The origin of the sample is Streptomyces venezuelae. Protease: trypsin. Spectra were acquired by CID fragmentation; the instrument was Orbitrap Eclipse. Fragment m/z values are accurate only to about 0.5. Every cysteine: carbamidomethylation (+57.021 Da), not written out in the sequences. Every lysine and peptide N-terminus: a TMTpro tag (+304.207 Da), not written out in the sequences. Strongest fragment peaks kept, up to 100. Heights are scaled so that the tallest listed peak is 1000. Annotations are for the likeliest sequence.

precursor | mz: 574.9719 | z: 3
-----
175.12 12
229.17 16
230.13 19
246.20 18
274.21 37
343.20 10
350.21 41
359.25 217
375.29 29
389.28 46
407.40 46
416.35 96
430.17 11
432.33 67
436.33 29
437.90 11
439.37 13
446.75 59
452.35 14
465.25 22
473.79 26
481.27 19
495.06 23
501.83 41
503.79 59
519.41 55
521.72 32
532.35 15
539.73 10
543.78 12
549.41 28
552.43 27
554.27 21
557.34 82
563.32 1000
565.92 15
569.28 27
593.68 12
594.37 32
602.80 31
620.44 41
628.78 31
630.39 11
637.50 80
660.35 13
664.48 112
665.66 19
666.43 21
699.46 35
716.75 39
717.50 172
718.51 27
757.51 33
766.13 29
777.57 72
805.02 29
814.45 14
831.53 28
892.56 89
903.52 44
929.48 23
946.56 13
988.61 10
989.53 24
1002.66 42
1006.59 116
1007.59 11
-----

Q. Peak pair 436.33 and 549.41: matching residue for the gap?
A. It works out to 113.08, which fits leucine or isoleucine (L/I) (residue mass 113.08).

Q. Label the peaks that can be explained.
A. y2 (274.21), y7++ (359.25), y3 (375.29), y8++ (416.35), y4 (432.33), b1 (436.33), y9++ (473.79), y5 (519.41), b2 (549.41), b7++ (552.43), y6 (620.44), b3 (664.48), b3 M+1 (665.66), y7-H2O (699.46), y7 (717.50), y7 M+1 (718.51), b4 (777.57), y8 (831.53), b5 (892.56), y9-NH3 (929.48), y9 (946.56), b6 (1006.59), b6 M+1 (1007.59)

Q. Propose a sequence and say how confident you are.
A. MLDLDNPTSGTVR 0.99